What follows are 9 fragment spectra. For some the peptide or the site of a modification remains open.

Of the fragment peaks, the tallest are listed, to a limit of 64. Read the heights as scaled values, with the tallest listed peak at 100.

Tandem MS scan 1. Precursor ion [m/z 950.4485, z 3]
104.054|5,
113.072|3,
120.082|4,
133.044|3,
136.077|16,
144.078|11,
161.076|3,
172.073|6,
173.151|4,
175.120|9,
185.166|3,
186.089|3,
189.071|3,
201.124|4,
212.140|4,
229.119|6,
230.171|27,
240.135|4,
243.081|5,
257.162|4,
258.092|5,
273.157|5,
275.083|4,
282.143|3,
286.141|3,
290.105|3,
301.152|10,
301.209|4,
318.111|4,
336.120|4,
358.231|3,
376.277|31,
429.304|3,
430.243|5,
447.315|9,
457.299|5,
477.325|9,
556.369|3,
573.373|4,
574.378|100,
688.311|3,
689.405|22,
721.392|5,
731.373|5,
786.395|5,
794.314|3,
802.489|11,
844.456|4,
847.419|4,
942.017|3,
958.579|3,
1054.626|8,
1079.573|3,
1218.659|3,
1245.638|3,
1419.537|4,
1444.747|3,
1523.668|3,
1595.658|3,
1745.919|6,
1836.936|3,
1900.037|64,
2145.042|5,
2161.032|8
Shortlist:
1. GNYGYNAASGEYGDLVEMGVLDPTK[+229.1629] (confidence 0.90)
Modifications: a TMT 6/10/11-plex tag on K25 | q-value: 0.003 | Taxon: Cupriavidus necator
Fragment matches: y1 = 376.277 | y2 = 477.325 | y3 = 574.378 | y4 = 689.405 | y5 = 802.489 | y7 = 958.579 | y9 = 1218.659 | b2 = 172.073 | b14 = 1419.537 | y3-H2O = 556.369 | b3-NH3 = 318.111 | b8-NH3 = 794.314 | a2 = 144.078 | internal-MG-CO = 161.076 | internal-NA = 186.089 | internal-MG = 189.071 | internal-DL-CO = 201.124 | internal-DL = 229.119 | internal-GDL = 286.141 | internal-YGD = 336.120 | immonium M = 104.054 | immonium Y = 136.077 | tag ion = 230.171

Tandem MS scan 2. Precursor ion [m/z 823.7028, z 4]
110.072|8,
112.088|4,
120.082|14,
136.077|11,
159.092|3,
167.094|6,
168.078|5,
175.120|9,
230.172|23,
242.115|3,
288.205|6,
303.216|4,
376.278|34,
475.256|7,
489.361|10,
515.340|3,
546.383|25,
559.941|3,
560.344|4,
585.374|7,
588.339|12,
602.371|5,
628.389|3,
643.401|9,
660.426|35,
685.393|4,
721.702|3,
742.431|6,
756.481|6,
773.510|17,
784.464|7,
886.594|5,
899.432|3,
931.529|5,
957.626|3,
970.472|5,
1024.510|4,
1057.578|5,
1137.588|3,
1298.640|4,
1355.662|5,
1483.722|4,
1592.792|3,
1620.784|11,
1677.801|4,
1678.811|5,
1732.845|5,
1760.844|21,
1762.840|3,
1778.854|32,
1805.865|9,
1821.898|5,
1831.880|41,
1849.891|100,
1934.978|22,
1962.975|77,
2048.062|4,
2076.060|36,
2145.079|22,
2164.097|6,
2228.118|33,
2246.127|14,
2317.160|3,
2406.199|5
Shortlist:
1. [+229.1629]-MNIPVFH[+57.0215]DDQHGTAIISTAALLNGLK[+229.1629] (confidence 0.70)
2. something else (confidence 0.30)
Fragment matches: y1 = 376.278 | y2 = 489.361 | y3 = 546.383 | y4 = 660.426 | y5 = 773.510 | y6 = 886.594 | y7 = 957.626 | b2 = 475.256 | b3 = 588.339 | b4 = 685.393 | b5 = 784.464 | b6 = 931.529 | b9 = 1355.662 | b10 = 1483.722 | b11 = 1620.784 | b12 = 1677.801 | b12^3 = 559.941 | b13 = 1778.854 | b14 = 1849.891 | b15 = 1962.975 | b16 = 2076.060 | b17^3 = 721.702 | b20 = 2406.199 | y4-NH3 = 643.401 | y5-NH3 = 756.481 | b13-H2O = 1760.844 | b14-H2O = 1831.880 | b17-H2O = 2145.079 | b18-H2O = 2246.127 | b19-H2O = 2317.160 | a3 = 560.344 | a11 = 1592.792 | a14 = 1821.898 | a15 = 1934.978 | a16 = 2048.062 | immonium H = 110.072 | immonium F = 120.082 | tag ion = 230.172 | b12 isotope = 1678.811

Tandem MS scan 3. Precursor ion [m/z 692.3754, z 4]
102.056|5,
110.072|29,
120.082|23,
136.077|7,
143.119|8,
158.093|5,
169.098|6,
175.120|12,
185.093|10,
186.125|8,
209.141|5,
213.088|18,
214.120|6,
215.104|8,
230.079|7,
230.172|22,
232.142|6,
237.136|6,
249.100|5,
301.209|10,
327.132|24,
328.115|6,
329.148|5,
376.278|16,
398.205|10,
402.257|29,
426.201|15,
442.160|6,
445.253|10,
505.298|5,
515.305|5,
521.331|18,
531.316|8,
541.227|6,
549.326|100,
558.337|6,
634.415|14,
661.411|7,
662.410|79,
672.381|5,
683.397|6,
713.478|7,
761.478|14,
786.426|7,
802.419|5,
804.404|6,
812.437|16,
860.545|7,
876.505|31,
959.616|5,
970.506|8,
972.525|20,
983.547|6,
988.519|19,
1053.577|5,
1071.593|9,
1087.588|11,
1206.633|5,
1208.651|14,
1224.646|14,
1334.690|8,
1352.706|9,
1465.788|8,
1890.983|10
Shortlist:
1. [+229.1629]-ATFIVDPDNVIQH[+15.9949]VSVNNLNVGR (confidence 0.65)
2. something else (confidence 0.35)
Fragment matches: y1 = 175.120 | y2 = 232.142 | y4 = 445.253 | y5 = 558.337 | y6 = 672.381 | y7 = 786.426 | y9 = 972.525 | y10 = 1071.593 | y11 = 1224.646 | y12 = 1352.706 | y13 = 1465.788 | y17 = 1890.983 | b1 = 301.209 | b2 = 402.257 | b3 = 549.326 | b4 = 662.410 | b5 = 761.478 | b6 = 876.505 | y1-NH3 = 158.093 | y10-H2O = 1053.577 | y11-H2O = 1206.633 | y12-H2O = 1334.690 | b3-H2O = 531.316 | a3 = 521.331 | a4 = 634.415 | internal-DP-CO = 185.093 | internal-NV-CO = 186.125 | internal-DP = 213.088 | internal-NV = 214.120 | internal-VD = 215.104 | internal-DN = 230.079 | internal-PDN = 327.132 | internal-DPD = 328.115 | internal-DNV = 329.148 | internal-PDNV = 426.201 | internal-DPDN = 442.160 | immonium H = 110.072 | immonium F = 120.082 | tag ion = 230.172

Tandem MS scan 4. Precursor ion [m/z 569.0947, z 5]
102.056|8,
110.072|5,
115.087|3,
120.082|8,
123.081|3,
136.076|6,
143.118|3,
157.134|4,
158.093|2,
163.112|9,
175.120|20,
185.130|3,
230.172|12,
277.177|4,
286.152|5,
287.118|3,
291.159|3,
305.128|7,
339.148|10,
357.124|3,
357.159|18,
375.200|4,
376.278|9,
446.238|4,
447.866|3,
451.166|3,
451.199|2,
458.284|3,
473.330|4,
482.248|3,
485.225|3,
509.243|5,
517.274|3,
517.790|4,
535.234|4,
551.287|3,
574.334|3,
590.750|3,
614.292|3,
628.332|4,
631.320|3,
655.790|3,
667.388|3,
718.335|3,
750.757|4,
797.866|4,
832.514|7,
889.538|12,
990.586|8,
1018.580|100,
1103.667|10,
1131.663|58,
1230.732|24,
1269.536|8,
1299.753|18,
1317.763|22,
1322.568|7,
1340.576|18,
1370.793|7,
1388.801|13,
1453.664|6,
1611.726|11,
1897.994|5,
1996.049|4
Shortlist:
1. [+229.1629]-MNK[+229.1629]GELVSAIAAEAELSNAAAER with a calcium ion in place of two protons (+37.947 Da) (unlocalised) (confidence 0.90)
Taxon: Cupriavidus necator
Fragment matches: y1 = 175.120 | y3 = 375.200 | y4 = 446.238 | y5 = 517.274 | y6 = 631.320 | y10^2 = 535.234 | y12 = 1269.536 | y13 = 1340.576 | y14 = 1453.664 | y16 = 1611.726 | b3 = 832.514 | b4 = 889.538 | b5 = 1018.580 | b6 = 1131.663 | b7 = 1230.732 | b8 = 1317.763 | b9 = 1388.801 | y1-NH3 = 158.093 | y2-H2O = 286.152 | y6-NH3 = 614.292 | y11-H2O^2 = 590.750 | y13-H2O = 1322.568 | b8-H2O = 1299.753 | b9-H2O = 1370.793 | a5 = 990.586 | a6 = 1103.667 | internal-AI-CO = 157.134 | internal-AI = 185.130 | immonium E = 102.056 | tag ion = 230.172

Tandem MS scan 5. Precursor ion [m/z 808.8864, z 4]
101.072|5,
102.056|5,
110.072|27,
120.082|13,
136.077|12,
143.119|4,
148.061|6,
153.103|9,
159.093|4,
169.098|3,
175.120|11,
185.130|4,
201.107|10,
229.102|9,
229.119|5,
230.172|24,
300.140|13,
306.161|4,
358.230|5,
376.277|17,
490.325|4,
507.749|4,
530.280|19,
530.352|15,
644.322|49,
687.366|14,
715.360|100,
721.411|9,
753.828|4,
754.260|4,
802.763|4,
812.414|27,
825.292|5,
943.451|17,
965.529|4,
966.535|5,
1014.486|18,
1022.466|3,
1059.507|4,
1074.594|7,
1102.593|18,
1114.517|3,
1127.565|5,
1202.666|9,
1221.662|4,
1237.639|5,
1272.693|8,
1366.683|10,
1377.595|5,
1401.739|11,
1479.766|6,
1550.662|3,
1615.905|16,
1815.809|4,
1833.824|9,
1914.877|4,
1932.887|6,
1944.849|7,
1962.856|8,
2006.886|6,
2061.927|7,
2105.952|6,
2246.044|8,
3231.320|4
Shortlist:
1. [+229.1629]-QGDNAPMALVELVDRPEITEAPAEEAAE plus a calcium ion in place of two protons (+37.947 Da), site not determined (confidence 0.40)
2. something else (confidence 0.60)
Fragment matches: y1 = 148.061 | y7 = 754.260 | y8 = 825.292 | y14 = 1550.662 | y18 = 2006.886 | y19 = 2105.952 | b1 = 358.230 | b3 = 530.280 | b4 = 644.322 | b5 = 715.360 | b6 = 812.414 | b7 = 943.451 | b8 = 1014.486 | b9 = 1127.565 | a5 = 687.366 | internal-AP = 169.098 | internal-AL = 185.130 | internal-PM-CO = 201.107 | internal-PM = 229.102 | internal-VE = 229.119 | internal-APM = 300.140 | immonium Q = 101.072 | immonium E = 102.056 | tag ion = 230.172

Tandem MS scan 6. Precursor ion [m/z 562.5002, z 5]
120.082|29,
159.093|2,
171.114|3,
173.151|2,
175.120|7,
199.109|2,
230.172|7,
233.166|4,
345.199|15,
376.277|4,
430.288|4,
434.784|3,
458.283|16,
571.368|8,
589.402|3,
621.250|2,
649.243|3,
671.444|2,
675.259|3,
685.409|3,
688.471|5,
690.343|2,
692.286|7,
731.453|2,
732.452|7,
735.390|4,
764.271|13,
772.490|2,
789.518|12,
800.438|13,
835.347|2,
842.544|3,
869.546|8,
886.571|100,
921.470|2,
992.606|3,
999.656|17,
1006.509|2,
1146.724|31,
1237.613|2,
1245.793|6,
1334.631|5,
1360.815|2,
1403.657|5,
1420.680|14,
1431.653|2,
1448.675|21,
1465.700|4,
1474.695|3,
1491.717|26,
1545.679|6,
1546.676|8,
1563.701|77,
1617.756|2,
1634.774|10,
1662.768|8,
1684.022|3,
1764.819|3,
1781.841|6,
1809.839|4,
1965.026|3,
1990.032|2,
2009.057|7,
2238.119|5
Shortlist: none found

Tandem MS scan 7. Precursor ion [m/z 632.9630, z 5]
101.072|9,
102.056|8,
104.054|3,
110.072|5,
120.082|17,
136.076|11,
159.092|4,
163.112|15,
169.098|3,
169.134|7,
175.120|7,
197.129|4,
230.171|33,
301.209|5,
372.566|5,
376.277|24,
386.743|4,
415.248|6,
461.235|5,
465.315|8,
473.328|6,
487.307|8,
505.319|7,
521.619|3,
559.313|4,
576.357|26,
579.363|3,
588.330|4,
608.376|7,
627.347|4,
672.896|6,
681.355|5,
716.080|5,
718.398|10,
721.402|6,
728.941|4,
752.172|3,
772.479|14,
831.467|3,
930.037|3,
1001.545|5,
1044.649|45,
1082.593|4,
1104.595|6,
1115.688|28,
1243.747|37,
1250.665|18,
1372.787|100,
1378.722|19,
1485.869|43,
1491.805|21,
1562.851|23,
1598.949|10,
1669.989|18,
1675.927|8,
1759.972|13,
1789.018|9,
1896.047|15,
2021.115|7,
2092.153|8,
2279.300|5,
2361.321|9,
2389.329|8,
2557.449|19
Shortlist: none found

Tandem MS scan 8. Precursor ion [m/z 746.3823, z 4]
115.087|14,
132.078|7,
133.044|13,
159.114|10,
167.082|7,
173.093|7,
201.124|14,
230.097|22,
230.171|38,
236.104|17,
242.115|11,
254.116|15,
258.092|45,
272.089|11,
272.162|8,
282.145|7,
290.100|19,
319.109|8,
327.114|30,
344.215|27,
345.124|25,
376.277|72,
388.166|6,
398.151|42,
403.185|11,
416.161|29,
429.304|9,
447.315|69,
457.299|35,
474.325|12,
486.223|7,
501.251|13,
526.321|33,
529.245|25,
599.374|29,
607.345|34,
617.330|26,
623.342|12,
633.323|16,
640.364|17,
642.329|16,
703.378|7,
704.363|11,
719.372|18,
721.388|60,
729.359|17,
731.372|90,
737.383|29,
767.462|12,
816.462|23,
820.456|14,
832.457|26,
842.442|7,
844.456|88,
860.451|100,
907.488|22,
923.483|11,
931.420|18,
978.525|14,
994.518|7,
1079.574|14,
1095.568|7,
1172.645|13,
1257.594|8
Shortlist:
1. [+229.1629]-NLC[+57.0215]NIP[+15.9949]C[+57.0215]SALLSSDITASVNC[+57.0215]AK[+229.1629] (confidence 0.65)
2. something else (confidence 0.35)
Fragment matches: y1 = 376.277 | y2 = 447.315 | y3 = 607.345 | y4 = 721.388 | y5 = 820.456 | y6 = 907.488 | y7 = 978.525 | y8 = 1079.574 | b1 = 344.215 | b2 = 457.299 | b3 = 617.330 | b4 = 731.372 | b5 = 844.456 | y4-H2O = 703.378 | y4-NH3 = 704.363 | b9-H2O = 1257.594 | a2 = 429.304 | a5 = 816.462 | internal-TA = 173.093 | internal-LS = 201.124 | internal-SSD-H2O = 272.089 | internal-SAL = 272.162 | internal-SSD = 290.100 | internal-C[+57.0215]SA = 319.109 | internal-LC[+57.0215]N = 388.166 | internal-LSSD = 403.185 | internal-LC[+57.0215]NI = 501.251 | immonium C(cam) = 133.044 | tag ion = 230.171

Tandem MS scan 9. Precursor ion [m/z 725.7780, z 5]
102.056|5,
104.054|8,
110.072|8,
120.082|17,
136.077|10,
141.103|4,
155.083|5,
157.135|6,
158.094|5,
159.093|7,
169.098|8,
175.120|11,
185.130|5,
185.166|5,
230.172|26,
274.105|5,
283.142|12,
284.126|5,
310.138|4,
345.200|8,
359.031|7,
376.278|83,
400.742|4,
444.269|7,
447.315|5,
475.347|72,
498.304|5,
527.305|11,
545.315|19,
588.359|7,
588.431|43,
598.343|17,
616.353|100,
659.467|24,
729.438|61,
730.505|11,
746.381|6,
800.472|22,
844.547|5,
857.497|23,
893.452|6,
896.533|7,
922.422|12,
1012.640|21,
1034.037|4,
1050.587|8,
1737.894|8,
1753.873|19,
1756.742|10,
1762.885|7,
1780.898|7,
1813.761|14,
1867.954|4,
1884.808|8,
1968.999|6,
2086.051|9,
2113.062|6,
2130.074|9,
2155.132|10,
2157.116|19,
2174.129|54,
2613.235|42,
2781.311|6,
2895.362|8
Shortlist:
1. [+229.1629]-DVTAIAGPSSEGMLVTLPADFSADPANAALVK[+229.1629] plus a potassium ion in place of a proton (+37.956 Da), site not determined (confidence 0.90)
Taxon: Cupriavidus necator
Fragment matches: y1 = 376.278 | y2 = 475.347 | y3 = 588.431 | y4 = 659.467 | y5 = 730.505 | y6 = 844.547 | y8 = 1012.640 | y15 = 1753.873 | y18^2 = 1034.037 | b1 = 345.200 | b2 = 444.269 | b3 = 545.315 | b4 = 616.353 | b5 = 729.438 | b6 = 800.472 | b7 = 857.497 | b20 = 2155.132 | b24 = 2613.235 | b26 = 2781.311 | b27 = 2895.362 | y8-NH3^2 = 498.304 | b3-H2O = 527.305 | b4-H2O = 598.343 | a4 = 588.359 | internal-PA-CO = 141.103 | internal-GP = 155.083 | internal-AI-CO = 157.135 | internal-PA = 169.098 | internal-AI = 185.130 | internal-SEG = 274.105 | internal-PAN = 283.142 | internal-PAD = 284.126 | immonium E = 102.056 | immonium M = 104.054 | immonium F = 120.082 | tag ion = 230.172

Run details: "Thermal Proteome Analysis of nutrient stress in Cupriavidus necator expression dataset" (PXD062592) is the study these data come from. Organism: Cupriavidus necator H16. The study examines how Cupriavidus necator H16 responds to nitrogen limitation, which induces PHA bioplastic production. Cells were grown 48 h in minimal gluconate medium with full or limited ammonium. They were compared by expression proteomics and by TMT-labelled thermal proteome profiling of intact cells across a heat gradient. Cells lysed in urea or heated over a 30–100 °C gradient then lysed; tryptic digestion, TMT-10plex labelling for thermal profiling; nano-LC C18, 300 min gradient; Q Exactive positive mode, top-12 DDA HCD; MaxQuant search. The protein sample was treated with trypsin for digestion. Mass spectrometer: Q Exactive. These are deconvoluted peaks, so an ion of higher charge, the precursor included, can appear at its 1+ m/z.